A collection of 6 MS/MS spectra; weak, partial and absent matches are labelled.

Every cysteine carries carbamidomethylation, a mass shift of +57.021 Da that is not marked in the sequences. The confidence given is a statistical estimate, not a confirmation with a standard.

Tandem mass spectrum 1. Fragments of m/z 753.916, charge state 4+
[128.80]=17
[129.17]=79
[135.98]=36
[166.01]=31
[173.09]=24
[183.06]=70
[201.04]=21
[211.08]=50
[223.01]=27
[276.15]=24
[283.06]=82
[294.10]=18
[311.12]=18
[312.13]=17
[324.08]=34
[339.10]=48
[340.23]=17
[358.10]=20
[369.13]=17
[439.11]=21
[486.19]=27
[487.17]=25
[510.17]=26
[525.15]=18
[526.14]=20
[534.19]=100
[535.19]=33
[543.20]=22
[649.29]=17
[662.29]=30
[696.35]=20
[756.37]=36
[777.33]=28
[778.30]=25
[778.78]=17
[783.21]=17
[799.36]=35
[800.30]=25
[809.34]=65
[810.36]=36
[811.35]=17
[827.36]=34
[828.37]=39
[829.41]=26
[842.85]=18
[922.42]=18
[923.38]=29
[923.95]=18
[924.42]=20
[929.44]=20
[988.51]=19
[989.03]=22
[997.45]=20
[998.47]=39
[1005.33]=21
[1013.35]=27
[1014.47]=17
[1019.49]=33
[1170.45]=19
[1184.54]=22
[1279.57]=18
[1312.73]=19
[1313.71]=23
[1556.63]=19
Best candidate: FYKPLQGM[+15.9949]SVALRPLFEPIFKPITGF
Certainty: very strong
Marked peaks:
[128.80]=17 (none)
[129.17]=79 (none)
[135.98]=36 (immonium Y)
[166.01]=31 (y1)
[173.09]=24 (none)
[183.06]=70 (none)
[201.04]=21 (none)
[211.08]=50 (none)
[223.01]=27 (y2)
[276.15]=24 (none)
[283.06]=82 (a2)
[294.10]=18 (none)
[311.12]=18 (b2)
[312.13]=17 (none)
[324.08]=34 (y3)
[339.10]=48 (none)
[340.23]=17 (none)
[358.10]=20 (none)
[369.13]=17 (none)
[439.11]=21 (b3)
[486.19]=27 (none)
[487.17]=25 (none)
[510.17]=26 (y9++)
[525.15]=18 (none)
[526.14]=20 (none)
[534.19]=100 (y5)
[535.19]=33 (y5 M+1)
[543.20]=22 (none)
[649.29]=17 (b5)
[662.29]=30 (y6)
[696.35]=20 (none)
[756.37]=36 (none)
[777.33]=28 (b6)
[778.30]=25 (none)
[778.78]=17 (none)
[783.21]=17 (none)
[799.36]=35 (none)
[800.30]=25 (none)
[809.34]=65 (y7)
[810.36]=36 (y7 M+1)
[811.35]=17 (none)
[827.36]=34 (b21+++)
[828.37]=39 (none)
[829.41]=26 (none)
[842.85]=18 (none)
[922.42]=18 (y8)
[923.38]=29 (y16++)
[923.95]=18 (none)
[924.42]=20 (none)
[929.44]=20 (none)
[988.51]=19 (b17-H2O++)
[989.03]=22 (none)
[997.45]=20 (b17++)
[998.47]=39 (none)
[1005.33]=21 (none)
[1013.35]=27 (none)
[1014.47]=17 (none)
[1019.49]=33 (y9)
[1170.45]=19 (none)
[1184.54]=22 (none)
[1279.57]=18 (none)
[1312.73]=19 (none)
[1313.71]=23 (none)
[1556.63]=19 (none)

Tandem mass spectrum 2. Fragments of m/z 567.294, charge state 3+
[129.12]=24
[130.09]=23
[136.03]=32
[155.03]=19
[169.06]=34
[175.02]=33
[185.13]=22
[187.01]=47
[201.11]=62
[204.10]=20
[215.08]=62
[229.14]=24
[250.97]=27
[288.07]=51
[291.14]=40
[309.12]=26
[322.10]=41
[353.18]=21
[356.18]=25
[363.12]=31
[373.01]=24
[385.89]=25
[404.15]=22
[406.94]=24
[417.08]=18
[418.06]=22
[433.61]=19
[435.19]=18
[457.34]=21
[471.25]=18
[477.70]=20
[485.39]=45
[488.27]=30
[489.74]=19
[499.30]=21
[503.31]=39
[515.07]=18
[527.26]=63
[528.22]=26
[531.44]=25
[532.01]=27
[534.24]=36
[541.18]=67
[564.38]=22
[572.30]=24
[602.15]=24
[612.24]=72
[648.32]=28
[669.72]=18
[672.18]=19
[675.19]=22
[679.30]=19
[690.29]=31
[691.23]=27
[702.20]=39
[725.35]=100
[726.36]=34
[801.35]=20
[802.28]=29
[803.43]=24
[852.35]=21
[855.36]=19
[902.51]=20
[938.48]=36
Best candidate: VDLDN[+0.9840]GFNVLAHISGK
Certainty: moderate
Marked peaks:
[129.12]=24 (none)
[130.09]=23 (none)
[136.03]=32 (none)
[155.03]=19 (none)
[169.06]=34 (none)
[175.02]=33 (none)
[185.13]=22 (none)
[187.01]=47 (a2)
[201.11]=62 (none)
[204.10]=20 (y2)
[215.08]=62 (b2)
[229.14]=24 (none)
[250.97]=27 (none)
[288.07]=51 (none)
[291.14]=40 (y3)
[309.12]=26 (none)
[322.10]=41 (none)
[353.18]=21 (none)
[356.18]=25 (none)
[363.12]=31 (none)
[373.01]=24 (none)
[385.89]=25 (none)
[404.15]=22 (y4)
[406.94]=24 (none)
[417.08]=18 (none)
[418.06]=22 (none)
[433.61]=19 (none)
[435.19]=18 (none)
[457.34]=21 (none)
[471.25]=18 (none)
[477.70]=20 (none)
[485.39]=45 (none)
[488.27]=30 (b9++)
[489.74]=19 (none)
[499.30]=21 (none)
[503.31]=39 (none)
[515.07]=18 (none)
[527.26]=63 (none)
[528.22]=26 (none)
[531.44]=25 (none)
[532.01]=27 (none)
[534.24]=36 (y15+++ or y10-H2O++)
[541.18]=67 (y5)
[564.38]=22 (none)
[572.30]=24 (y11++)
[602.15]=24 (none)
[612.24]=72 (y6)
[648.32]=28 (none)
[669.72]=18 (none)
[672.18]=19 (none)
[675.19]=22 (none)
[679.30]=19 (none)
[690.29]=31 (none)
[691.23]=27 (none)
[702.20]=39 (none)
[725.35]=100 (y7)
[726.36]=34 (y7 M+1)
[801.35]=20 (y15++)
[802.28]=29 (none)
[803.43]=24 (none)
[852.35]=21 (none)
[855.36]=19 (none)
[902.51]=20 (none)
[938.48]=36 (y9)

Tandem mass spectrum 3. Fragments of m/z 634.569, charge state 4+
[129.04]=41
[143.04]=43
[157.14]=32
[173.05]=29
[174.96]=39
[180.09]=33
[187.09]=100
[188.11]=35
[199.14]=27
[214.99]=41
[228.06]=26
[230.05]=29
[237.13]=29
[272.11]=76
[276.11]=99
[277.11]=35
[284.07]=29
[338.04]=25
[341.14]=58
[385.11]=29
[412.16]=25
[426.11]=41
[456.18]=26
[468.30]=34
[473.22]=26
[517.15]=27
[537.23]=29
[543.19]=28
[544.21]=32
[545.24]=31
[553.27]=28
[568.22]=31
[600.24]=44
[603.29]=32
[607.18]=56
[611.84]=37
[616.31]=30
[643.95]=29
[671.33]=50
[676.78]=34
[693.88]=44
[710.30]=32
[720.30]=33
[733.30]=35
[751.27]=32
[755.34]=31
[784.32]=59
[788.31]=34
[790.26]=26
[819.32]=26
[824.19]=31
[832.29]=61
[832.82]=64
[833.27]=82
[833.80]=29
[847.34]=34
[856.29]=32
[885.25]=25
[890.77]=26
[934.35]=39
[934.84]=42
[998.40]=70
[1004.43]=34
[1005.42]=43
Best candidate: DVGIVAISSNN[+0.9840]IESHPDDAPDKLK
Certainty: weak
Not ruled out: DVGIVAISSN[+0.9840]NIESHPDDAPDKLK - very weak
Marked peaks under the best match:
[129.04]=41 (y1-H2O)
[143.04]=43 (none)
[157.14]=32 (none)
[173.05]=29 (none)
[174.96]=39 (none)
[180.09]=33 (none)
[187.09]=100 (a2)
[188.11]=35 (none)
[199.14]=27 (none)
[214.99]=41 (b2)
[228.06]=26 (none)
[230.05]=29 (none)
[237.13]=29 (none)
[272.11]=76 (b3)
[276.11]=99 (none)
[277.11]=35 (none)
[284.07]=29 (none)
[338.04]=25 (none)
[341.14]=58 (none)
[385.11]=29 (b4)
[412.16]=25 (none)
[426.11]=41 (none)
[456.18]=26 (a5)
[468.30]=34 (none)
[473.22]=26 (none)
[517.15]=27 (none)
[537.23]=29 (b6-H2O)
[543.19]=28 (none)
[544.21]=32 (none)
[545.24]=31 (none)
[553.27]=28 (none)
[568.22]=31 (none)
[600.24]=44 (y5)
[603.29]=32 (none)
[607.18]=56 (none)
[611.84]=37 (none)
[616.31]=30 (none)
[643.95]=29 (none)
[671.33]=50 (y6)
[676.78]=34 (y12++)
[693.88]=44 (none)
[710.30]=32 (none)
[720.30]=33 (none)
[733.30]=35 (y13++)
[751.27]=32 (none)
[755.34]=31 (b8)
[784.32]=59 (none)
[788.31]=34 (none)
[790.26]=26 (y14++)
[819.32]=26 (none)
[824.19]=31 (none)
[832.29]=61 (none)
[832.82]=64 (none)
[833.27]=82 (none)
[833.80]=29 (none)
[847.34]=34 (y15++)
[856.29]=32 (none)
[885.25]=25 (none)
[890.77]=26 (y16++)
[934.35]=39 (none)
[934.84]=42 (y17++)
[998.40]=70 (y9)
[1004.43]=34 (none)
[1005.42]=43 (none)

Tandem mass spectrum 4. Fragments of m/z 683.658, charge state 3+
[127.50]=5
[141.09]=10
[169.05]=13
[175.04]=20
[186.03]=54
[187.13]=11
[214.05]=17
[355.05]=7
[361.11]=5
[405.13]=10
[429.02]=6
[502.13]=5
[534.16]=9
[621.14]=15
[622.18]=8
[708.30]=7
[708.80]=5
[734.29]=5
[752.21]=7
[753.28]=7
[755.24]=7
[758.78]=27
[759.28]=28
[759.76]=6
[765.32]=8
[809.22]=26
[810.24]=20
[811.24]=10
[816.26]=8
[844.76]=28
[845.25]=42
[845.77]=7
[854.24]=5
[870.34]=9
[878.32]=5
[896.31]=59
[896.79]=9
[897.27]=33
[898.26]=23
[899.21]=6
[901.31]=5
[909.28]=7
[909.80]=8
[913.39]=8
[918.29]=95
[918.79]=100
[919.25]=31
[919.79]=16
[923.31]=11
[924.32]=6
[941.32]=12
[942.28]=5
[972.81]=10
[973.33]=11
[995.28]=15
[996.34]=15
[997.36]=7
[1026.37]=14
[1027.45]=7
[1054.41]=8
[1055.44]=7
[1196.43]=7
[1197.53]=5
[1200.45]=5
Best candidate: no confident match

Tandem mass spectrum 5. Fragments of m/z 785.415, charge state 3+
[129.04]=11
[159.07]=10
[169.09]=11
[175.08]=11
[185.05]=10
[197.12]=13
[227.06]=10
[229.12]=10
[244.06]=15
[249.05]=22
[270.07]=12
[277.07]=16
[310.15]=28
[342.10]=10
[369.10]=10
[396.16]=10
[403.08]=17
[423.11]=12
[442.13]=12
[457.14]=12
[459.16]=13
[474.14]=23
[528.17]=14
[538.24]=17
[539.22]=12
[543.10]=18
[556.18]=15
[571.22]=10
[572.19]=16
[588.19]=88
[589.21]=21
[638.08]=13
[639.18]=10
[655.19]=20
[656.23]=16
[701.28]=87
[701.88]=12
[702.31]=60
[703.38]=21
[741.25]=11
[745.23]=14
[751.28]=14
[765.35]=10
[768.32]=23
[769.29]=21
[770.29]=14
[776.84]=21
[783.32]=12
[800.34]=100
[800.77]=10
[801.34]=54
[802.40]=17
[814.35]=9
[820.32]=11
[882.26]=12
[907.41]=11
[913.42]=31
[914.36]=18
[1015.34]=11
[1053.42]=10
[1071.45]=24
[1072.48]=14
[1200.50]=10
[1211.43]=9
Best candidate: VSTGNPVIIN[+0.9840]GTEGTIVLNANNR
Certainty: strong
Marked peaks:
[129.04]=11 (none)
[159.07]=10 (a2)
[169.09]=11 (none)
[175.08]=11 (y1)
[185.05]=10 (none)
[197.12]=13 (none)
[227.06]=10 (none)
[229.12]=10 (none)
[244.06]=15 (none)
[249.05]=22 (none)
[270.07]=12 (b3-H2O)
[277.07]=16 (none)
[310.15]=28 (none)
[342.10]=10 (none)
[369.10]=10 (none)
[396.16]=10 (none)
[403.08]=17 (y3)
[423.11]=12 (none)
[442.13]=12 (b5-NH3)
[457.14]=12 (y4-NH3 or y8++)
[459.16]=13 (b5)
[474.14]=23 (y4)
[528.17]=14 (a6)
[538.24]=17 (none)
[539.22]=12 (none)
[543.10]=18 (none)
[556.18]=15 (b6)
[571.22]=10 (none)
[572.19]=16 (none)
[588.19]=88 (y5)
[589.21]=21 (y5 M+1)
[638.08]=13 (none)
[639.18]=10 (none)
[655.19]=20 (b7)
[656.23]=16 (none)
[701.28]=87 (y6)
[701.88]=12 (none)
[702.31]=60 (none)
[703.38]=21 (none)
[741.25]=11 (none)
[745.23]=14 (none)
[751.28]=14 (b8-NH3)
[765.35]=10 (none)
[768.32]=23 (b8)
[769.29]=21 (none)
[770.29]=14 (none)
[776.84]=21 (none)
[783.32]=12 (y7-NH3)
[800.34]=100 (y7)
[800.77]=10 (none)
[801.34]=54 (none)
[802.40]=17 (none)
[814.35]=9 (none)
[820.32]=11 (none)
[882.26]=12 (none)
[907.41]=11 (none)
[913.42]=31 (y8)
[914.36]=18 (y8 M+1)
[1015.34]=11 (none)
[1053.42]=10 (b11)
[1071.45]=24 (y10)
[1072.48]=14 (y10 M+1)
[1200.50]=10 (y11)
[1211.43]=9 (none)

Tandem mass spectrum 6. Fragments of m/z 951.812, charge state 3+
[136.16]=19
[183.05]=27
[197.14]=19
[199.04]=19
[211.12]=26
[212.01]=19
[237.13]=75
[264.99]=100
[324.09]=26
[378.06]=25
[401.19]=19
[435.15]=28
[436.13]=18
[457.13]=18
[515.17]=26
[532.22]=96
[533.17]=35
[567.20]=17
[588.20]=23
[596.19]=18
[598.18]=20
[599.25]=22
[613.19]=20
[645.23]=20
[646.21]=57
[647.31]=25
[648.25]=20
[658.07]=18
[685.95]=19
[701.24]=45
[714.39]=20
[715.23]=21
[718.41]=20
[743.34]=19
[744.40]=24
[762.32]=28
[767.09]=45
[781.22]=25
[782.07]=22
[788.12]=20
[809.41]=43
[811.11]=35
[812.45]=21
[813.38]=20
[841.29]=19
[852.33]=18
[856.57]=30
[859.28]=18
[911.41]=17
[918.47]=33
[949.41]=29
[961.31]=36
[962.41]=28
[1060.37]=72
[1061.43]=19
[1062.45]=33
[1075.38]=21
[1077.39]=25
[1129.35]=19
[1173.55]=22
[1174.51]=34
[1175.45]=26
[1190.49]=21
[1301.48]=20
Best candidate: TYLPIIN[+0.9840]GEYTNTAQIVDSLNPSNSK
Certainty: moderate
Not ruled out: TYLPIINGEYTN[+0.9840]TAQIVDSLNPSNSK - very weak
Marked peaks under the best match:
[136.16]=19 (none)
[183.05]=27 (none)
[197.14]=19 (none)
[199.04]=19 (none)
[211.12]=26 (none)
[212.01]=19 (none)
[237.13]=75 (a2)
[264.99]=100 (b2)
[324.09]=26 (none)
[378.06]=25 (b3)
[401.19]=19 (none)
[435.15]=28 (y4)
[436.13]=18 (none)
[457.13]=18 (b4-H2O)
[515.17]=26 (y5-NH3)
[532.22]=96 (y5)
[533.17]=35 (y5 M+1)
[567.20]=17 (none)
[588.20]=23 (b5)
[596.19]=18 (none)
[598.18]=20 (none)
[599.25]=22 (none)
[613.19]=20 (none)
[645.23]=20 (none)
[646.21]=57 (y6)
[647.31]=25 (y6 M+1)
[648.25]=20 (none)
[658.07]=18 (none)
[685.95]=19 (none)
[701.24]=45 (b6)
[714.39]=20 (none)
[715.23]=21 (none)
[718.41]=20 (none)
[743.34]=19 (none)
[744.40]=24 (none)
[762.32]=28 (none)
[767.09]=45 (none)
[781.22]=25 (none)
[782.07]=22 (none)
[788.12]=20 (none)
[809.41]=43 (none)
[811.11]=35 (none)
[812.45]=21 (none)
[813.38]=20 (none)
[841.29]=19 (b15++)
[852.33]=18 (none)
[856.57]=30 (none)
[859.28]=18 (none)
[911.41]=17 (none)
[918.47]=33 (none)
[949.41]=29 (none)
[961.31]=36 (y9)
[962.41]=28 (none)
[1060.37]=72 (y10)
[1061.43]=19 (y10 M+1)
[1062.45]=33 (none)
[1075.38]=21 (none)
[1077.39]=25 (y20++)
[1129.35]=19 (none)
[1173.55]=22 (y11)
[1174.51]=34 (none)
[1175.45]=26 (none)
[1190.49]=21 (y22++)
[1301.48]=20 (y12)

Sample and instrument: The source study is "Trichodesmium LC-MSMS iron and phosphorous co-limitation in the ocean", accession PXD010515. The sample derives from Trichodesmium erythraeum IMS101. Recorded for this sample: strain: IMS101. Digest: trypsin. The instrument in this experiment was Orbitrap Fusion. Expect fragment mass errors of up to 0.5 m/z.